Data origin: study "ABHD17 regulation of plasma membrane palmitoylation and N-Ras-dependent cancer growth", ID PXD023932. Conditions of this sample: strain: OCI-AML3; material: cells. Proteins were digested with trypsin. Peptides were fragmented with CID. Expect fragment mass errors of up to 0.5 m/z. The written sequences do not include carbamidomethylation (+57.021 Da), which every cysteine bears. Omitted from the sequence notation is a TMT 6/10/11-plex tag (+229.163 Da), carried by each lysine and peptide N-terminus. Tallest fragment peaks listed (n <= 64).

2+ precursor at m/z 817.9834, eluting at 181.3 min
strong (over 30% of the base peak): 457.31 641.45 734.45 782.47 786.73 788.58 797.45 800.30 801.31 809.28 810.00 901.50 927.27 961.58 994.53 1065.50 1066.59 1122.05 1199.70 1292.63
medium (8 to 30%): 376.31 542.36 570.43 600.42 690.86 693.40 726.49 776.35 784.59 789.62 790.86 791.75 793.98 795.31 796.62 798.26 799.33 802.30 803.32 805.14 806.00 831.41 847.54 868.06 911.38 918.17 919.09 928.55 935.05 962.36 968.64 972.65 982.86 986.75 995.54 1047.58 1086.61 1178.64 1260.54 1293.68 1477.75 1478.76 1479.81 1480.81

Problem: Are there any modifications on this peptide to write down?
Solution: Modifications to report: none.

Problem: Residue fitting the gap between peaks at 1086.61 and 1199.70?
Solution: Here the gap is 113.09, a match for leucine or isoleucine (L/I) with its residue mass of 113.08.

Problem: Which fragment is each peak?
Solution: {"457.31": "b2", "542.36": "a3", "570.43": "b3", "641.45": "b4", "734.45": "y6", "788.58": "b5", "789.62": "b5 13C", "809.28": "p-18^2+", "847.54": "y7", "901.50": "b6", "972.65": "b7", "994.53": "y8", "995.54": "y8 13C", "1065.50": "y9", "1066.59": "y9 13C", "1086.61": "b8", "1178.64": "y10", "1199.70": "b9", "1292.63": "y11", "1293.68": "y11 13C"}

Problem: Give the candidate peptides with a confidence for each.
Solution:
#1 LNLAFIANLFNR [99%]